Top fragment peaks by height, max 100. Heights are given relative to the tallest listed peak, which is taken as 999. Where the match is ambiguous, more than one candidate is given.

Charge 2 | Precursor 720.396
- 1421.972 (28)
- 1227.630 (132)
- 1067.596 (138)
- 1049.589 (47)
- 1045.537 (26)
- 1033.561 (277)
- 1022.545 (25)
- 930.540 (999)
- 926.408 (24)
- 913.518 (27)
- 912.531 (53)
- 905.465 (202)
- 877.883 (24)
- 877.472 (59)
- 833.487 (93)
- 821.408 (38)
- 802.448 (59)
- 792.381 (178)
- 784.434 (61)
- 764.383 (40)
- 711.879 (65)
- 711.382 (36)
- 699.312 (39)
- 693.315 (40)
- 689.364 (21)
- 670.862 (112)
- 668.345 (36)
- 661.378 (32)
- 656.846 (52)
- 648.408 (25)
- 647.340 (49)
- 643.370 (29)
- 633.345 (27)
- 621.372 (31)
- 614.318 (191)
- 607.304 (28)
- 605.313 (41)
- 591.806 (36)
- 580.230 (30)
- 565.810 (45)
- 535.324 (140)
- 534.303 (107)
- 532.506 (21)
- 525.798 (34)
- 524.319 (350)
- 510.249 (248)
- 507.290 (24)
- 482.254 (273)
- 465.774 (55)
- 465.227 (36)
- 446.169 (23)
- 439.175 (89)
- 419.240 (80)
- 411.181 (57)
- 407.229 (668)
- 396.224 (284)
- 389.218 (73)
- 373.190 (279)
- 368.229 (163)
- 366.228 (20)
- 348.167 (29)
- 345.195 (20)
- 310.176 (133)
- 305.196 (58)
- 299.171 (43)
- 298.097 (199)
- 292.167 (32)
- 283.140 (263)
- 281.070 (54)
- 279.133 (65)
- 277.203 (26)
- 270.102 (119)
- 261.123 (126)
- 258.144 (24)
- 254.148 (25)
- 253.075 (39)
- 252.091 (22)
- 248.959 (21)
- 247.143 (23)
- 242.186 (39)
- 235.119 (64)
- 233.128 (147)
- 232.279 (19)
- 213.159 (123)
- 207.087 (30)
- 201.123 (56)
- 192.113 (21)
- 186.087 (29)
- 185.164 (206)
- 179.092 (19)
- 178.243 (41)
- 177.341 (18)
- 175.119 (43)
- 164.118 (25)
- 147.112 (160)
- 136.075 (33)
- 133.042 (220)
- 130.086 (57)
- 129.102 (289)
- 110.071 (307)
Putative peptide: VLC(cam)HPGQIKPYK
P(correct): 0.99
Molecular formula: C66H106N18O16S
Protein match: Elongation factor Tu (tuf, A0A2G9IHV0)
Residues: 293-304
Species: Prevotella intermedia
Specificity: one end was not made by the enzyme
Fragment assignments:
* 147.112 = y1
* 310.176 = y2
* 407.229 = y3
* 535.324 = y4
* 648.408 = y5
* 833.487 = y7
* 930.540 = y8
* 465.774 = y8^2
* 1067.596 = y9
* 534.303 = y9^2
* 1227.630 = y10
* 614.318 = y10^2
* 670.862 = y11^2
* 213.159 = b2
* 373.190 = b3
* 510.249 = b4
* 607.304 = b5
* 792.381 = b7
* 905.465 = b8
* 1033.561 = b9
* 565.810 = b10^2
* 647.340 = b11^2
* 129.102 = y1-18
* 130.086 = y1-17
* 292.167 = y2-18
* 389.218 = y3-18
* 913.518 = y8-17
* 185.164 = a2
* 345.195 = a3
* 482.254 = a4
* 764.383 = a7
* 877.472 = a8
* 711.382 = precursor-18^2
* 711.879 = precursor-17^2
* 186.087 = int. GQ
* 233.128 = int. PY-28
* 235.119 = int. HP
* 242.186 = int. IK
* 261.123 = int. PY
* 270.102 = int. C(cam)H-28
* 283.140 = int. PGQ
* 298.097 = int. C(cam)H
* 299.171 = int. GQI
* 396.224 = int. PGQI
* 411.181 = int. LC(cam)H
* 524.319 = int. PGQIK
* 621.372 = int. PGQIKP
* 110.071 = imm(H)
* 133.042 = imm(C(cam))
* 136.075 = imm(Y)

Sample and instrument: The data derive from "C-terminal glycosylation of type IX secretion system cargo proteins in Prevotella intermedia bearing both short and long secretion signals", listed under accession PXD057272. Organism of origin: Prevotella intermedia ATCC 25611 = DSM 20706. The sample: strain: ATCC 25611; medium: brain-heart infusion and tryptic soy broth with hemin, vitamin K and cysteine; time: 24 h growth. Digestion protease: trypsin. Data acquired on Orbitrap Fusion Lumos.